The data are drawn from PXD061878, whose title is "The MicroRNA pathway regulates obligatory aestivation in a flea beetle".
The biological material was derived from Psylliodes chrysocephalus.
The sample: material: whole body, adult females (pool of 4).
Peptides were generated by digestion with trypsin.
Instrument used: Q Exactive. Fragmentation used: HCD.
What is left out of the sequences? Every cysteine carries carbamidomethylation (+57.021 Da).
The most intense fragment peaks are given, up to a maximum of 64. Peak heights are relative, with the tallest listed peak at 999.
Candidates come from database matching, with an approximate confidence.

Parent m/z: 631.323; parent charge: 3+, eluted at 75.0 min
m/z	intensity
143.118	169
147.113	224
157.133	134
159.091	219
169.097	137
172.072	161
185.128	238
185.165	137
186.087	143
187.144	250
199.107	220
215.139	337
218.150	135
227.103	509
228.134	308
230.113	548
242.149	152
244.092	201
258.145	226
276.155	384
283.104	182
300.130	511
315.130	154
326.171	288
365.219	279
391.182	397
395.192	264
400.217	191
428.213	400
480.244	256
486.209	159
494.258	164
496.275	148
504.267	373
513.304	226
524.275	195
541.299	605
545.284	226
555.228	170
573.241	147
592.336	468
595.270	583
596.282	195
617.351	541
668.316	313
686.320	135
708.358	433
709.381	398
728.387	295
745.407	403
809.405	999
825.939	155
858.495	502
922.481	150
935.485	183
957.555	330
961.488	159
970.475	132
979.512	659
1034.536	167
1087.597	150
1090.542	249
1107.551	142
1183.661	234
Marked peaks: y1 +K = 147.113, y2 +A = 218.150, y3 +F = 365.219, y4 +D = 480.244, y5 +D = 595.270, y6 +I = 708.358, y7 +T = 809.405, y8 +L = 922.481, y9 +G = 979.512, b2 +NG = 172.072, b3 +Q = 300.130, b4 +W = 486.209, b5 +S = 573.241, b6 +I = 686.320, b9 +VQG = 970.475, y9-18 = 961.488, y10-17 = 1090.542, y10-18^2+ = 545.284, b3-17 = 283.104, b5-18 = 555.228, b6-18 = 668.316, QGLT internal = 400.217, imm(W) = 159.091
Peptide matches:
#1 NGQWSIVQGLTIDDFAK	near certain
Modified residues: none | Molecular formula: C85H130N22O27 | Monoisotopic mass: 1890.9476 Da | Share of listed intensity explained: 37% | Stretches of unproven order: N1-G2, V7-Q8
Probable co-eluting peptide: LAENIPAPEVIQLLDEK (3+), giving b2 = 185.128, y2 = 276.155, y3 = 391.182, b4 = 428.213, y4 = 504.267, b5 = 541.299, y5 = 617.351, y6 = 745.407, y7 = 858.495, b9 = 935.485, y8 = 957.555, y10 = 1183.661